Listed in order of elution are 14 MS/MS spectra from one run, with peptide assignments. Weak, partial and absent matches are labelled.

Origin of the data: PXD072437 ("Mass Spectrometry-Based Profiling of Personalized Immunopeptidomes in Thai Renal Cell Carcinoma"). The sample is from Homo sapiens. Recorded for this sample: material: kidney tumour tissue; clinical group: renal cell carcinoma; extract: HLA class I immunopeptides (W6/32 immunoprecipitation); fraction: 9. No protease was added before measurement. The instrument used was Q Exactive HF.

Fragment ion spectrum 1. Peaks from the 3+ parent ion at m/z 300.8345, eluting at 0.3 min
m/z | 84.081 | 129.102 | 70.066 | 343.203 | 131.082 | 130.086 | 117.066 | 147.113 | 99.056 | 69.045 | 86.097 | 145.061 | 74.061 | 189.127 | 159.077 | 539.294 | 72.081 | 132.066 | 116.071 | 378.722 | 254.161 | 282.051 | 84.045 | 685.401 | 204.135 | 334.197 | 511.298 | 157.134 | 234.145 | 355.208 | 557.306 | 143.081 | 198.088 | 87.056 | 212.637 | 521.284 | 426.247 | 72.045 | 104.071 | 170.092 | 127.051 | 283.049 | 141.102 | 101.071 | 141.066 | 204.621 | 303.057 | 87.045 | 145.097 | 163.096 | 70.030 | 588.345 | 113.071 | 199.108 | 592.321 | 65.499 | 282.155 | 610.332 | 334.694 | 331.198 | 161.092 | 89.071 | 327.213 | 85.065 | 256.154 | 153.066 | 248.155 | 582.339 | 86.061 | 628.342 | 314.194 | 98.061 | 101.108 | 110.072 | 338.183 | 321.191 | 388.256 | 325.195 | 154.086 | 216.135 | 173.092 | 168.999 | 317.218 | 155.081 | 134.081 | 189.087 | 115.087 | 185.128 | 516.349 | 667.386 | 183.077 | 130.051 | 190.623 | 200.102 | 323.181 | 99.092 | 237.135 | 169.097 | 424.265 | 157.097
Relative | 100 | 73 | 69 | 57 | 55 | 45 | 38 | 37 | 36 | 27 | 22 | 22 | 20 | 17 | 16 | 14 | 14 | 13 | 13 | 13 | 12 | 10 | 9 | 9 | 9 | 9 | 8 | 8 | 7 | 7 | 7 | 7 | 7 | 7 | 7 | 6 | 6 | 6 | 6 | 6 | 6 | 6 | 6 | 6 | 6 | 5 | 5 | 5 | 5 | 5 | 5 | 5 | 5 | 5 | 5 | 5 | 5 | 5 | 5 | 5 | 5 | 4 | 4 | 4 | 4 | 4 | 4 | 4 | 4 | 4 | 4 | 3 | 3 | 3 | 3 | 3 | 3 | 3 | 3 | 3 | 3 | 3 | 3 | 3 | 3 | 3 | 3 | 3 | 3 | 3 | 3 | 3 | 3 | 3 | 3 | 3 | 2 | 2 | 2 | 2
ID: GSAPRTPSK
Conf.: confident, 99%
Lower-ranked matches: none in contention
Elemental formula: C37H65N13O13; Theoretical neutral mass: 899.4825 Da; From protein: Protein regulator of cytokinesis 1 (PRC1, O43663); Protein's organism: Homo sapiens
What each peak is: 147.113 is y1 | 74.061 is y1²⁺ | 234.145 is y2 | 331.198 is y3 | 588.345 is y5 | 685.401 is y6 | 343.203 is y6²⁺ | 378.722 is y7²⁺ | 145.061 is b2 | 129.102 is y1-H2O | 130.086 is y1-NH3 | 216.135 is y2-H2O | 157.097 is y3-H2O²⁺ | 667.386 is y6-H2O | 334.197 is y6-H2O²⁺ | 127.051 is b2-H2O | 198.088 is b3-H2O | 117.066 is a2 | 355.208 is internal-PRT | 426.247 is internal-APRT | 539.294 is internal-PRTPS | 70.066 is imm P | 84.081 is imm K-NH3 | 101.108 is imm K

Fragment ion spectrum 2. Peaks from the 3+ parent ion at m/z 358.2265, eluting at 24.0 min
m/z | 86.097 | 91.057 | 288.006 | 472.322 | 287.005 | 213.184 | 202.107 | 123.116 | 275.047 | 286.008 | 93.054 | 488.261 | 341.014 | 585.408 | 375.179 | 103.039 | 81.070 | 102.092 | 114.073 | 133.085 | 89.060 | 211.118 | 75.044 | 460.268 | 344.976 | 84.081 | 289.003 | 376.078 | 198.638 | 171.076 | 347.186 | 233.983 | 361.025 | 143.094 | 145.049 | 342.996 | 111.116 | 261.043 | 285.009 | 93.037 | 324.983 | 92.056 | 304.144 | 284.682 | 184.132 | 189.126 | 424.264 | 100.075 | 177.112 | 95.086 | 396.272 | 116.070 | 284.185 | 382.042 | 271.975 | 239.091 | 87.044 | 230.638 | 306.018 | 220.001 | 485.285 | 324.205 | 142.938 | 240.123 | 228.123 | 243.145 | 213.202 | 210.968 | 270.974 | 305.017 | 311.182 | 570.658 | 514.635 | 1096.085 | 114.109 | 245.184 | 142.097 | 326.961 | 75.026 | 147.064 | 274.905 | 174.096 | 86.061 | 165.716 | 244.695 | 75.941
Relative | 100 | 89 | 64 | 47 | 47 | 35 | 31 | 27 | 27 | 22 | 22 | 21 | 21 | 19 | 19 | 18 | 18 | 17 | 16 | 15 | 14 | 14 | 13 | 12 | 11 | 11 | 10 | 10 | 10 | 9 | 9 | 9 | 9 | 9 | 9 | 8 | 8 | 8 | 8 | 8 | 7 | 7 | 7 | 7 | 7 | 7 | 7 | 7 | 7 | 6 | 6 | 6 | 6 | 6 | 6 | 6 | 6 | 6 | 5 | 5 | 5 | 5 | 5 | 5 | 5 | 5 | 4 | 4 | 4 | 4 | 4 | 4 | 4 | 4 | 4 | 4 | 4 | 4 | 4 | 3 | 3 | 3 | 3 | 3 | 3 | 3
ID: M[+15.9949]RALLARLL
Conf.: confident, 98%
Lower-ranked matches: none in contention
Elemental formula: C47H89N15O11S; Theoretical neutral mass: 1071.6587 Da; From protein: Urokinase-type plasminogen activator (PLAU, P00749); Protein's organism: Homo sapiens
What each peak is: 245.184 is y2 | 472.322 is y4 | 585.408 is y5 | 304.144 is b2 | 375.179 is b3 | 488.261 is b4 | 311.182 is b3-CH4SO | 424.264 is b4-CH4SO | 347.186 is a3 | 460.268 is a4 | 86.097 is imm L/I

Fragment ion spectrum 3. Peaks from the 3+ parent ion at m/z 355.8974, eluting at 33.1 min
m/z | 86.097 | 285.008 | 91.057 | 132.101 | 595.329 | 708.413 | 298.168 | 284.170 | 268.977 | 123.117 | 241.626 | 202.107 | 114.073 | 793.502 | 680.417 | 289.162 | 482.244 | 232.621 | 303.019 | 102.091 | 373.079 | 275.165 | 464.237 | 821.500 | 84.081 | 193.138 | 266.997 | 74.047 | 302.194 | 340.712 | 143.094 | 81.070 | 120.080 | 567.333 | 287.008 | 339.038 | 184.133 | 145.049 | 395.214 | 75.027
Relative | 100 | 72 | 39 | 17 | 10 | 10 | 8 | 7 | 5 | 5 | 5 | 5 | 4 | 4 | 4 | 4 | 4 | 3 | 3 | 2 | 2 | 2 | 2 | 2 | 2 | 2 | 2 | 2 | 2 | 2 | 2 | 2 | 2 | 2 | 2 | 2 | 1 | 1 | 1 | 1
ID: RTHSLLLLL
Conf.: confident, 99%
Lower-ranked matches: none in contention
Elemental formula: C49H88N14O12; Theoretical neutral mass: 1064.6706 Da; From protein: Ribonuclease 4 (RNASE4, P34096); Protein's organism: Homo sapiens
What each peak is: 132.101 is y1 | 395.214 is b3 | 482.244 is b4 | 241.626 is b4²⁺ | 595.329 is b5 | 298.168 is b5²⁺ | 708.413 is b6 | 821.500 is b7 | 464.237 is b4-H2O | 232.621 is b4-H2O²⁺ | 289.162 is b5-H2O²⁺ | 567.333 is a5 | 680.417 is a6 | 793.502 is a7 | 86.097 is imm L/I

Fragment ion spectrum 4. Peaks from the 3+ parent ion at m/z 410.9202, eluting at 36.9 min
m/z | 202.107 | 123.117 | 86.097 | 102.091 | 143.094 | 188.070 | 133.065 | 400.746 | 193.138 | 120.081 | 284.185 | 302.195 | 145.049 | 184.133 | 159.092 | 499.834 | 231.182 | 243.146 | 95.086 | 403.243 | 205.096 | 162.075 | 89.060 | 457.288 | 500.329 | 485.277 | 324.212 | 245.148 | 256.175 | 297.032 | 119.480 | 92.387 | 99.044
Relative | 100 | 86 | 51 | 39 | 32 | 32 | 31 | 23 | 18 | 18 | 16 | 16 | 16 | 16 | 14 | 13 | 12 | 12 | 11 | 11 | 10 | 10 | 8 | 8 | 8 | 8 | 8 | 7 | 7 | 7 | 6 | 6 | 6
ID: RVFLQRLLW
Conf.: fairly confident, 95%
Lower-ranked matches: none in contention
Elemental formula: C60H95N17O11; Theoretical neutral mass: 1229.7397 Da; From protein: ATP-binding cassette sub-family D member 1 (ABCD1, P33897); Protein's organism: Homo sapiens
What each peak is: 205.096 is y1 | 256.175 is b2 | 403.243 is b3 | 400.746 is b6²⁺ | 457.288 is b7²⁺ | 86.097 is imm L/I | 120.081 is imm F | 159.092 is imm W

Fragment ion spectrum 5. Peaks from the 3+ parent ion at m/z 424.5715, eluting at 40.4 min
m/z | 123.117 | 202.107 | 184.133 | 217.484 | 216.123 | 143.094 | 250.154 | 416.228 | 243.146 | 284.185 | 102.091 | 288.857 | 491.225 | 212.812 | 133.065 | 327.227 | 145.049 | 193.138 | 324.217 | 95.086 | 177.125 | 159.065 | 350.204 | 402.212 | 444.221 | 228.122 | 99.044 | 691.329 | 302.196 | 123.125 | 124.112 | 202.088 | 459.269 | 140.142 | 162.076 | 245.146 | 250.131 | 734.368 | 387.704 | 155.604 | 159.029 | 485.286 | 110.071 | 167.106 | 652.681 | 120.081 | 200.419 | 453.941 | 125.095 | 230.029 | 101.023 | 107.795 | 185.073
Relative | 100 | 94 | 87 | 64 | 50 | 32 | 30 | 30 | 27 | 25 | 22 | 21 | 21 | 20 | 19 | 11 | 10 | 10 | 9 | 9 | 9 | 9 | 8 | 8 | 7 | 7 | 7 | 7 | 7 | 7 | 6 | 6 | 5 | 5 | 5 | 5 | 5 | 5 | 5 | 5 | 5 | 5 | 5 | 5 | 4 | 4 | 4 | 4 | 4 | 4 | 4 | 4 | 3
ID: unidentified

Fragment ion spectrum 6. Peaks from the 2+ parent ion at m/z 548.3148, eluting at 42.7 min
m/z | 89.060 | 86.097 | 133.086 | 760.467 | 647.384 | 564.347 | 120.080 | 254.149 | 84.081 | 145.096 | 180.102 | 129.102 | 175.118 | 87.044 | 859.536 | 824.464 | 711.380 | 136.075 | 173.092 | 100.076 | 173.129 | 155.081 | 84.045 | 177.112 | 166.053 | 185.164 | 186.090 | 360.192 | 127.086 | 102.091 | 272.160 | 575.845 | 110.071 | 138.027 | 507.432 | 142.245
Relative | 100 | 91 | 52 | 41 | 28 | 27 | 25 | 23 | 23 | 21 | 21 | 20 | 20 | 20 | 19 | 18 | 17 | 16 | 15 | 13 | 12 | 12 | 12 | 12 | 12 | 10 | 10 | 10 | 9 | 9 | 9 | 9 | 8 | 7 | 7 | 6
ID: ATVLM[+15.9949]YILR
Conf.: fairly confident, 95%
Lower-ranked matches: none in contention
Elemental formula: C50H86N12O13S; Theoretical neutral mass: 1094.6158 Da; From protein: E3 ubiquitin-protein ligase RNF139 (RNF139, Q8WU17); Protein's organism: Homo sapiens
What each peak is: 175.118 is y1 | 564.347 is y4 | 711.380 is y5 | 824.464 is y6 | 173.092 is b2 | 272.160 is b3 | 647.384 is y5-CH4SO | 760.467 is y6-CH4SO | 859.536 is y7-CH4SO | 155.081 is b2-H2O | 254.149 is b3-H2O | 145.096 is a2 | 360.192 is internal-VLM[+15.9949] | 86.097 is imm L/I | 136.075 is imm Y

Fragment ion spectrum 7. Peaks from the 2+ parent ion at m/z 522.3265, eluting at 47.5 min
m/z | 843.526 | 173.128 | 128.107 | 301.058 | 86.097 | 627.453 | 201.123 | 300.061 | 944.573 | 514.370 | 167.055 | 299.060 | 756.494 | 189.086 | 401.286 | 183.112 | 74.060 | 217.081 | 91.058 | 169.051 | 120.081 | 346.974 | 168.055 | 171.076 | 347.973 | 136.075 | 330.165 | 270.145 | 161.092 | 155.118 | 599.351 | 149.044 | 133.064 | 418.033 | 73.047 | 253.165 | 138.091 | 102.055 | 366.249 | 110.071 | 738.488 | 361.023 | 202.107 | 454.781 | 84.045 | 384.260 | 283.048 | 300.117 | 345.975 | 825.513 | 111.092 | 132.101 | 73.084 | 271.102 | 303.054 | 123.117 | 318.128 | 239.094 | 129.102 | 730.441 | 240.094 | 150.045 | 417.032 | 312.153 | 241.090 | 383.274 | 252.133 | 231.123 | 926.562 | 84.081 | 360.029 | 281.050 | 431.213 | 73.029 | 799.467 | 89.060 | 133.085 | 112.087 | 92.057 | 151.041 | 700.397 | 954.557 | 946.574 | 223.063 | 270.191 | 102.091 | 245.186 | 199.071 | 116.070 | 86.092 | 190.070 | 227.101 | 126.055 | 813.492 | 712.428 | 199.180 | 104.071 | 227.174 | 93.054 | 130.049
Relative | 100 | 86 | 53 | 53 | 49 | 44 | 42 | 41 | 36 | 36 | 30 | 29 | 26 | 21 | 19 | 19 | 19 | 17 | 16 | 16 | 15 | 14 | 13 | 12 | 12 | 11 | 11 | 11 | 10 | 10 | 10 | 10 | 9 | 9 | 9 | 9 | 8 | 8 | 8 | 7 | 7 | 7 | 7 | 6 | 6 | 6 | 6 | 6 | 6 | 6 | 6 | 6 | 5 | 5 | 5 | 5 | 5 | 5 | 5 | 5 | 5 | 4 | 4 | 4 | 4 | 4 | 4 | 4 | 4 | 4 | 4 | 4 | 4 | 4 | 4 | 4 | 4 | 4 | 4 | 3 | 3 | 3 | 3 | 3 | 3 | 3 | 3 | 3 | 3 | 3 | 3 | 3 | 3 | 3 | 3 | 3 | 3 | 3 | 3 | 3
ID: VTSELLRLL
Conf.: confident, 99%
Lower-ranked matches: none in contention
Elemental formula: C47H86N12O14; Theoretical neutral mass: 1042.6386 Da; From protein: Beta-mannosidase (MANBA, O00462); Protein's organism: Homo sapiens
What each peak is: 132.101 is y1 | 245.186 is y2 | 401.286 is y3 | 514.370 is y4 | 627.453 is y5 | 756.494 is y6 | 843.526 is y7 | 944.573 is y8 | 201.123 is b2 | 799.467 is b7 | 227.174 is y2-H2O | 383.274 is y3-H2O | 384.260 is y3-NH3 | 738.488 is y6-H2O | 825.513 is y7-H2O | 926.562 is y8-H2O | 183.112 is b2-H2O | 270.145 is b3-H2O | 173.128 is a2 | 161.092 is internal-TS-CO | 171.076 is internal-TS-H2O | 189.086 is internal-TS | 199.071 is internal-SE-H2O | 217.081 is internal-SE | 270.191 is internal-LR | 300.117 is internal-TSE-H2O | 312.153 is internal-SEL-H2O | 318.128 is internal-TSE | 330.165 is internal-SEL | 431.213 is internal-TSEL | 74.060 is imm T | 84.045 is imm E-H2O | 86.097 is imm L/I | 102.055 is imm E | 112.087 is imm R-NH3

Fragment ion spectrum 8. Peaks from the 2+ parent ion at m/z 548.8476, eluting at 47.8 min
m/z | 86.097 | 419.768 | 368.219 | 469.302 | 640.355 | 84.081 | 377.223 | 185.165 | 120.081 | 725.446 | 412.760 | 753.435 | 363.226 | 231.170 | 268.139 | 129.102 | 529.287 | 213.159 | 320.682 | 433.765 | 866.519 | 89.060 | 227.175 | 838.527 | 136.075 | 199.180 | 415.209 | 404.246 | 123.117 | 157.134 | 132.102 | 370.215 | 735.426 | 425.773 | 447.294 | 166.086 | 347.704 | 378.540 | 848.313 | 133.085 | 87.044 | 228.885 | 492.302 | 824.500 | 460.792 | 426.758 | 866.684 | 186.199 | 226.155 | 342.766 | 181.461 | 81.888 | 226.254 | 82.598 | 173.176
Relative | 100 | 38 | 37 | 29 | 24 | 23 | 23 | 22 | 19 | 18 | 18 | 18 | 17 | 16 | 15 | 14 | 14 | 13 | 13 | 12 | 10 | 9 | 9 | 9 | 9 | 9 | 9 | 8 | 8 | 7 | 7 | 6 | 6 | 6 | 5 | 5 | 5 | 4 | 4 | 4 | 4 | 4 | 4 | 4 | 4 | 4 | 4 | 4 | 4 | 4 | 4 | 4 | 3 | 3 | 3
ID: [-17.0265]-QRFPKILVL
Conf.: confident, 99%
Lower-ranked matches: none in contention
Elemental formula: C54H89N13O11; Theoretical neutral mass: 1095.6805 Da; From protein: Ubiquitin carboxyl-terminal hydrolase 2 (USP2, O75604); Protein's organism: Homo sapiens
What each peak is: 132.102 is y1 | 231.170 is y2 | 268.139 is b2 | 415.209 is b3 | 640.355 is b5 | 320.682 is b5²⁺ | 753.435 is b6 | 377.223 is b6²⁺ | 866.519 is b7 | 433.765 is b7²⁺ | 213.159 is y2-H2O | 735.426 is b6-H2O | 368.219 is b6-H2O²⁺ | 725.446 is a6 | 838.527 is a7 | 199.180 is internal-IL-CO | 226.155 is internal-PK | 227.175 is internal-IL | 84.081 is imm K-NH3 | 86.097 is imm L/I | 120.081 is imm F

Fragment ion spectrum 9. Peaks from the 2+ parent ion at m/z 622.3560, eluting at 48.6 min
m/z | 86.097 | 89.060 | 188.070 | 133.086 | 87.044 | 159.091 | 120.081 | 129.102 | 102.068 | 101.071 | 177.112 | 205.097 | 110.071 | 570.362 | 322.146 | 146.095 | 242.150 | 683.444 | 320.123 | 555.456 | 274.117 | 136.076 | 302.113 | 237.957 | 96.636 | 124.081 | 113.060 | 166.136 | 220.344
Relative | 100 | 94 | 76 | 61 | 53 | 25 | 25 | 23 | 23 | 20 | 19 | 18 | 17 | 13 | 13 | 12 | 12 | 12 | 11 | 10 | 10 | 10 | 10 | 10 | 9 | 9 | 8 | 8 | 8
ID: KSLQILLQDW
Conf.: fairly confident, 90%
Lower-ranked matches: none in contention
Elemental formula: C58H94N14O16; Theoretical neutral mass: 1242.6972 Da; From protein: GON-4-like protein (GON4L, Q3T8J9); Protein's organism: Homo sapiens
What each peak is: 205.097 is y1 | 320.123 is y2 | 570.362 is b5 | 683.444 is b6 | 302.113 is y2-H2O | 86.097 is imm L/I | 101.071 is imm Q | 159.091 is imm W

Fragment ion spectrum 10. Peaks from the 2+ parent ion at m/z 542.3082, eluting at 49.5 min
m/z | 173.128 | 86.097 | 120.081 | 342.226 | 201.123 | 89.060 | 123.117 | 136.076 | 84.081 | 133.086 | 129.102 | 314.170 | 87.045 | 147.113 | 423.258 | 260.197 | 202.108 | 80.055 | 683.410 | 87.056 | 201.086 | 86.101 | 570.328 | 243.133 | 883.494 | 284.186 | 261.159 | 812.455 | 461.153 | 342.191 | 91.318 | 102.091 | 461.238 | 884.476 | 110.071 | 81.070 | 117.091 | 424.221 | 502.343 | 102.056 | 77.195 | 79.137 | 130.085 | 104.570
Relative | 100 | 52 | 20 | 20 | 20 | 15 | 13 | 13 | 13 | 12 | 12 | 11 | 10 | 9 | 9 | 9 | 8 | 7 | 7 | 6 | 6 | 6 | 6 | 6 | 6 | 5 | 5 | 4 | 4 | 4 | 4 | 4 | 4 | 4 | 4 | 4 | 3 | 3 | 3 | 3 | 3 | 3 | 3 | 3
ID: SLAELFYLK
Conf.: confident, 99%
Lower-ranked matches: none in contention
Elemental formula: C53H82N10O14; Theoretical neutral mass: 1082.6012 Da; From protein: Cilia- and flagella-associated protein 410 (CFAP410, O43822); Protein's organism: Homo sapiens
What each peak is: 147.113 is y1 | 260.197 is y2 | 423.258 is y3 | 570.328 is y4 | 683.410 is y5 | 812.455 is y6 | 883.494 is y7 | 201.123 is b2 | 129.102 is y1-H2O | 130.085 is y1-NH3 | 173.128 is a2 | 201.086 is internal-AE | 243.133 is internal-EL | 261.159 is internal-LF | 314.170 is internal-LAE | 424.221 is internal-LFY | 461.238 is internal-AELF | 84.081 is imm K-NH3 | 86.097 is imm L/I | 102.056 is imm E | 120.081 is imm F | 136.076 is imm Y

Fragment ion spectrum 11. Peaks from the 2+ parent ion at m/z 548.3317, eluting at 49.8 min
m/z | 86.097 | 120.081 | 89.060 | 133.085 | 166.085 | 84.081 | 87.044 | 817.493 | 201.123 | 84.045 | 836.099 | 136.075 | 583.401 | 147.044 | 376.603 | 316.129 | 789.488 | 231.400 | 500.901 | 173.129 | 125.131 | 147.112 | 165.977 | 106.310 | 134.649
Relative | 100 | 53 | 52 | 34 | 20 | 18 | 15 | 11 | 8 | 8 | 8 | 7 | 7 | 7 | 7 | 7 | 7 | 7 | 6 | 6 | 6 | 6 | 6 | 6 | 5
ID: VTRLIYALF
Conf.: leaning, 65%
Lower-ranked matches: none in contention
What each peak is: 166.085 is y1 | 201.123 is b2 | 583.401 is b5 | 817.493 is b7 | 173.129 is a2 | 86.097 is imm L/I | 120.081 is imm F | 136.075 is imm Y

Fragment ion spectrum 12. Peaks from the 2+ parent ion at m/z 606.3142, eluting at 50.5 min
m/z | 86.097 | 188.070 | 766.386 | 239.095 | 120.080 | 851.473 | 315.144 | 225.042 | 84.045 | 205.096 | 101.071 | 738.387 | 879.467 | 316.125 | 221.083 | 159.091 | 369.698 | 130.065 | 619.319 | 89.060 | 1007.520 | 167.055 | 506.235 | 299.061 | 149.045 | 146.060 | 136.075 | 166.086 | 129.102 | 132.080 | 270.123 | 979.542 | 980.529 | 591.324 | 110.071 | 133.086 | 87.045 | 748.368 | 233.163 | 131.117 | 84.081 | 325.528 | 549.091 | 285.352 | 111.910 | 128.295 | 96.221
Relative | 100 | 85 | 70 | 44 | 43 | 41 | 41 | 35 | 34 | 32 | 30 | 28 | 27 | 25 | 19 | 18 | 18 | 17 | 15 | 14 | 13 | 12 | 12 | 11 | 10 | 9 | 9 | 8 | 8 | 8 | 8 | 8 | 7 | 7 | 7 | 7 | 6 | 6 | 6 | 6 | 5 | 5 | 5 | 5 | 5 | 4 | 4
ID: FSRDLFIQW
Conf.: confident, 99%
Lower-ranked matches: none in contention
Elemental formula: C59H82N14O14; Theoretical neutral mass: 1210.6135 Da; From protein: Cleavage and polyadenylation specificity factor subunit 2 (CPSF2, Q9P2I0); Protein's organism: Homo sapiens
What each peak is: 205.096 is y1 | 506.235 is b4 | 619.319 is b5 | 766.386 is b6 | 879.467 is b7 | 1007.520 is b8 | 315.144 is y2-H2O | 316.125 is y2-NH3 | 591.324 is a5 | 738.387 is a6 | 851.473 is a7 | 84.045 is imm Q-NH3 | 86.097 is imm L/I | 101.071 is imm Q | 120.080 is imm F | 159.091 is imm W

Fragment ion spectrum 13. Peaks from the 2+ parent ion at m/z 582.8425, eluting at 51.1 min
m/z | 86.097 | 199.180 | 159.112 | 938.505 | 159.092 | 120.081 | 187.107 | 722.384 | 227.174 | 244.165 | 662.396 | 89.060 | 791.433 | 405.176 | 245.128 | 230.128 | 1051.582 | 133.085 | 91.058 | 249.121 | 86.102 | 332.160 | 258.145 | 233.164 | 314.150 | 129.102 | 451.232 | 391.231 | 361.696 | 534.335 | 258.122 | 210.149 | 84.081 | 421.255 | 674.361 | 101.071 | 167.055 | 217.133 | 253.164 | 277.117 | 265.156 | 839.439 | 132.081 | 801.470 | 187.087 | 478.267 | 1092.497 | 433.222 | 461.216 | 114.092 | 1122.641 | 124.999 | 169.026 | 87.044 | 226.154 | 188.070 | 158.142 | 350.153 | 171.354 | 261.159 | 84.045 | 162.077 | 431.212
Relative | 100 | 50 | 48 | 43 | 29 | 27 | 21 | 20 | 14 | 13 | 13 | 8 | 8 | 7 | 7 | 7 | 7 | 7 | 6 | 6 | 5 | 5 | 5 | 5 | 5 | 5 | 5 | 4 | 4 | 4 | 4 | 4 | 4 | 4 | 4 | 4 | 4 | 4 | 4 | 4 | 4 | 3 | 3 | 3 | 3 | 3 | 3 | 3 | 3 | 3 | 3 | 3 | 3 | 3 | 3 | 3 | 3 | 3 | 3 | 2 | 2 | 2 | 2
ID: IIFEQIRFV
Conf.: confident, 99%
Lower-ranked matches: none in contention
Elemental formula: C57H89N13O13; Theoretical neutral mass: 1163.6703 Da; From protein: Sterol O-acyltransferase 1 (SOAT1, P35610); Protein's organism: Homo sapiens
What each peak is: 265.156 is y2 | 421.255 is y3 | 534.335 is y4 | 662.396 is y5 | 791.433 is y6 | 938.505 is y7 | 1051.582 is y8 | 227.174 is b2 | 199.180 is a2 | 233.164 is internal-IF-CO | 249.121 is internal-FE-CO | 261.159 is internal-IF | 277.117 is internal-FE | 405.176 is internal-FEQ | 84.045 is imm E-H2O | 86.097 is imm L/I | 101.071 is imm Q | 120.081 is imm F

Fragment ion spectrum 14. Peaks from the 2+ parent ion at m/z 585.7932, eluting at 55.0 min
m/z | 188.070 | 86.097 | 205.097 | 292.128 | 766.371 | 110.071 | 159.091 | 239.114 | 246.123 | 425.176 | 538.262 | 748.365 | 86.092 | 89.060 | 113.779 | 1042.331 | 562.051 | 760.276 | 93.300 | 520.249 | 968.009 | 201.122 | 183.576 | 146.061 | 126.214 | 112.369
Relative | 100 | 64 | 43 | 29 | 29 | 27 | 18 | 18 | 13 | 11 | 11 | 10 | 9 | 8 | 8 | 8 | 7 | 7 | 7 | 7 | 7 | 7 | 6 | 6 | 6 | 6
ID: HTADLLDLSW
Conf.: confident, 99%
Lower-ranked matches: none in contention
Elemental formula: C53H79N13O17; Theoretical neutral mass: 1169.5717 Da; From protein: WD repeat-containing protein 44 (WDR44, Q5JSH3); Protein's organism: Homo sapiens
What each peak is: 205.097 is y1 | 292.128 is y2 | 239.114 is b2 | 425.176 is b4 | 538.262 is b5 | 766.371 is b7 | 748.365 is b7-H2O | 201.122 is internal-LS | 86.097 is imm L/I | 110.071 is imm H | 159.091 is imm W